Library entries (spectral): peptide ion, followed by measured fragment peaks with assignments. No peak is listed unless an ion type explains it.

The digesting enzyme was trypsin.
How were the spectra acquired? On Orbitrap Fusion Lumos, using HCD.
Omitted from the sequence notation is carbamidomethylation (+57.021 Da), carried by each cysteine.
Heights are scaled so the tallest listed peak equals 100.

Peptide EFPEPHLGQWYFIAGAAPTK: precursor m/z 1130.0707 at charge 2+
120.08	4	immonium F
199.11	3	internal PT
227.10	9	internal PE
235.12	4	internal PH
345.21	35	y3
416.25	13	y4
544.31	7	y6
615.35	6	y7
719.33	5	b6-H2O
728.43	6	y8
737.32	7	b6
822.42	3	a7
830.43	3	y15++
850.41	8	b7
870.44	4	y16-NH3++
875.51	5	y9
878.96	89	y16++
922.45	4	b16++
992.01	70	y18++
1038.57	7	y10
1065.55	22	y19++
1121.06	100	precursor-H2O++
1221.58	4	b10
1224.65	9	y11
1409.72	26	y13
1522.81	12	y14
1531.68	5	b12
1756.92	9	y16
1914.90	6	b17
How sure: 0.99

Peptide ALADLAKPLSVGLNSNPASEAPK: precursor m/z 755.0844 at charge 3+
129.10	17	y1-H2O
157.13	55	a2
185.13	42	b2
202.08	8	internal NS
244.17	34	y2
256.17	13	b3
300.16	15	internal LAD
315.20	14	y3
350.19	17	y7++
371.19	30	b4
456.21	9	internal PASEA
456.28	6	a5
484.28	18	b5
498.74	6	y10-H2O++
531.28	13	y5
555.32	26	b6
568.84	7	b12++
683.41	6	b7
699.37	100	y7
813.41	34	y8
890.49	9	y18++
893.55	6	b9
900.44	43	y9
962.57	9	b10-H2O
1014.49	62	y10
1031.55	18	y21-NH3++
1040.06	26	y21++
1079.66	19	b11
1127.58	9	y11
1136.67	46	b12
1167.57	10	y12-NH3
1184.59	28	y12
1249.76	14	b13
1580.83	9	y16
How sure: 0.99